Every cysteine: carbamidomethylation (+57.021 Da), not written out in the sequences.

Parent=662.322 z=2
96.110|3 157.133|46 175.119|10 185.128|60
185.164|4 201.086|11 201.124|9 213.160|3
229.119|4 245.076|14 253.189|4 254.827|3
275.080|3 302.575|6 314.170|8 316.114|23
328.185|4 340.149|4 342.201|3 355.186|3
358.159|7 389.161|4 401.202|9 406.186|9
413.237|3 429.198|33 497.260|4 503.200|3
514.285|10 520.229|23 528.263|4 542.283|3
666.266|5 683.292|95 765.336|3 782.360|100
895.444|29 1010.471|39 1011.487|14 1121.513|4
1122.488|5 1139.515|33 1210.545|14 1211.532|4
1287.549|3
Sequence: LAEDIVYNCAR
Estimated probability: 0.99
Monoisotopic mass: 1322.6289 Da | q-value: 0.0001 | Source protein: Nephrocystin 3-like N-terminal domain-containing protein (ASPBRDRAFT_211648, A0A1L9U3L0) | Residues: 1873-1883 | Species: Aspergillus brasiliensis | Residues the ladder does not order: C9-A10
Ion assignments: [(157.133, "a2"), (175.119, "y1"), (185.128, "b2"), (185.164, "internal IV-CO"), (201.086, "internal AE"), (201.124, "internal DI-CO"), (213.160, "internal IV"), (229.119, "internal DI"), (245.076, "internal ED"), (275.080, "internal NC"), (314.170, "b3"), (316.114, "internal AED"), (328.185, "internal DIV"), (340.149, "internal EDI-H2O"), (358.159, "internal EDI"), (389.161, "y3-NH3"), (401.202, "a4"), (406.186, "y3"), (429.198, "b4"), (503.200, "y4-NH3"), (514.285, "a5"), (520.229, "y4"), (542.283, "b5"), (666.266, "y5-NH3"), (683.292, "y5"), (765.336, "y6-NH3"), (782.360, "y6"), (895.444, "y7"), (1010.471, "y8"), (1121.513, "y9-H2O"), (1122.488, "y9-NH3"), (1139.515, "y9"), (1210.545, "y10")]

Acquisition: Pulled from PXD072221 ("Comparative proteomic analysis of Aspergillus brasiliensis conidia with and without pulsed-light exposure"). The analysed material came from Aspergillus brasiliensis CBS 101740. Sample conditions: strain: CBS 101740; material: conidia; treatment: pulsed light; dose: 1.24 J/cm2. enzyme=trypsin. The mass spectrometer used for acquisition was Q Exactive HF.